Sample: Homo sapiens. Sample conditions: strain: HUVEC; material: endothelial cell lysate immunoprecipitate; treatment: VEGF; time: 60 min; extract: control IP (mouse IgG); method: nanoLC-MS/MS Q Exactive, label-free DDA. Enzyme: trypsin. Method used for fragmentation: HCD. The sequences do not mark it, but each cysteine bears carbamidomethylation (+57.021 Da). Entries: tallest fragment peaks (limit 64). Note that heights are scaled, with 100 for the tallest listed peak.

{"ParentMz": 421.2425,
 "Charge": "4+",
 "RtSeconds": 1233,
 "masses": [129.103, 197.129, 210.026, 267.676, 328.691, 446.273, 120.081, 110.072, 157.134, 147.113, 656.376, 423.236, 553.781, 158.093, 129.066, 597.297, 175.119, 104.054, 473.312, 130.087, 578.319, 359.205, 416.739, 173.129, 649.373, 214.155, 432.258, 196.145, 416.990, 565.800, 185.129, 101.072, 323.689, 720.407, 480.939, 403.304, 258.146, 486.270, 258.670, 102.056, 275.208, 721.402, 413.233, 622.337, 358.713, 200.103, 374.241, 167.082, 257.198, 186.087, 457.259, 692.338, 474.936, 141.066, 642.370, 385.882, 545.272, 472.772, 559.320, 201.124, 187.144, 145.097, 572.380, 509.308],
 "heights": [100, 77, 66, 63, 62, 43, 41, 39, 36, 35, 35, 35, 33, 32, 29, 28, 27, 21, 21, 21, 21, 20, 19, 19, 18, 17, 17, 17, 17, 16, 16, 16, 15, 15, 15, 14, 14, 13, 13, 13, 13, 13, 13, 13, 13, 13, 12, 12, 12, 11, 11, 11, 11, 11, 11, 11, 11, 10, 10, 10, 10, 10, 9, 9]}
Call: QIATLHAQVADMKKK
Posterior probability: 99%
Modified residues: none
Mass error: +3.8 ppm
Explained intensity: 40%
Cleavages seen: 9 of 14
Source protein: Myosin-9 (MYH9, P35579)
Observed mass: 1680.941 Da
Peak identities:
mz,ion
129.103,y1-H2O
267.676,y4++
110.072,imm. H
147.113,y1
423.236,b8-H2O++
104.054,imm. M
130.087,y1-NH3
578.319,y10++
359.205,b7-H2O++
416.739,precursor-H2O++++
649.373,y5
214.155,a2
416.990,precursor-NH3++++
565.800,b11-H2O++
101.072,a1
323.689,b6-H2O++
720.407,y6
480.939,y13+++
403.304,y3
275.208,y2
257.198,y2-H2O
457.259,y12+++
385.882,y10+++
472.772,b9-H2O++
509.308,b5-H2O